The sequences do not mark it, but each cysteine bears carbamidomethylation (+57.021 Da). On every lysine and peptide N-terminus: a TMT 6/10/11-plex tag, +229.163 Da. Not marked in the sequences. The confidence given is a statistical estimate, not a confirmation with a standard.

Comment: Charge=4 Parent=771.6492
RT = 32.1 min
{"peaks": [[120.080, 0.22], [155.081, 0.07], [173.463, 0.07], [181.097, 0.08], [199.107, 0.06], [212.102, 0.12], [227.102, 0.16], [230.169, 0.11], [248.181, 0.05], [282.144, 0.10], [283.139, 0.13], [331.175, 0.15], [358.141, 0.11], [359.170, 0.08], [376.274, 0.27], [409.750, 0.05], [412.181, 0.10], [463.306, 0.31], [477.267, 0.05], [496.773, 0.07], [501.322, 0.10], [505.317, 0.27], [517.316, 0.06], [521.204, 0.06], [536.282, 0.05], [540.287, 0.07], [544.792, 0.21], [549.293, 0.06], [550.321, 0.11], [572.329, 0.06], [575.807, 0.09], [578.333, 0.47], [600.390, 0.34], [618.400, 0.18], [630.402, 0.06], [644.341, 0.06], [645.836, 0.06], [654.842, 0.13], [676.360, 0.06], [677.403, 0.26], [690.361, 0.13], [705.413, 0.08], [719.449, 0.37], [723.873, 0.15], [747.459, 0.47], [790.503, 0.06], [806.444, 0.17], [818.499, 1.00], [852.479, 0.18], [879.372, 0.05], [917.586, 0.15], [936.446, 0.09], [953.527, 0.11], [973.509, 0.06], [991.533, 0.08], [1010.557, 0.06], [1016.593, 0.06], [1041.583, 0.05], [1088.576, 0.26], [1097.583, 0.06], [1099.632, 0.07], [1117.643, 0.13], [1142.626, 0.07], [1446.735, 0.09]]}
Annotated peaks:
* 376.274 = y1
* 463.306 = y2
* 578.333 = y3
* 677.403 = y4
* 806.444 = y5
* 991.533 = y7
* 1088.576 = y8
* 544.792 = y8^2
* 1446.735 = y12
* 723.873 = y12^2
* 501.322 = b3
* 600.390 = b4
* 747.459 = b5
* 818.499 = b6
* 1016.593 = b8
* 1117.643 = b9
* 973.509 = y7-18
* 536.282 = y8-17^2
* 1099.632 = b9-18
* 790.503 = a6
* 155.081 = PG internal
* 181.097 = PT-18 internal
* 199.107 = PT internal
* 212.102 = PGG internal
* 227.102 = PE internal
* 283.139 = PGQ internal
* 358.141 = PEM internal
* 359.170 = PGGF internal
* 412.181 = PGQE internal
* 521.204 = PEMY internal
* 120.080 = F immonium
* 230.169 = tag ion
First choice: ISAVFAPTTPEMYPGGFPGQEVDSK
Conf.: very high, 99%
Elemental formula: C135[13C]8H217N29[15N]2O42S | Precursor error: -1.6 ppm | Bonds covered: 14 of 24 | From protein: Pantoate--beta-alanine ligase (CTHT_0031170, G0S4J3) | Protein positions: 121-145 | Order not shown by the fragments: I1-A3, P7-T8, P10-Y13, P14-F17, G19-Q20
Probably mixed in: AFISGFTGSAGTAVVTLEK [z=3] - y2 505.317, y3 618.400, b5 705.413, y4 719.449, b6 852.479, y6 917.586, b7 953.527, b9 1097.583

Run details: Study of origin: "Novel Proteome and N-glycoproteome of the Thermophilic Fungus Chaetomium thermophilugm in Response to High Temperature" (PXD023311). The analysed material came from Thermochaetoides thermophila. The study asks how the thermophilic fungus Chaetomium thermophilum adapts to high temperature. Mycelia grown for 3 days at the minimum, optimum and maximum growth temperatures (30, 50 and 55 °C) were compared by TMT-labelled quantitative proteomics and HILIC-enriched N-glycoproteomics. The sample: strain: CGMCC 3.17990; material: mycelium; medium: CCM medium; time: 3 days growth; temperature: 30, 50 and 55 °C mixed in one TMT set; fraction: 5. Digestion protease: trypsin. MS instrument: Q Exactive Plus | fragmentation: HCD.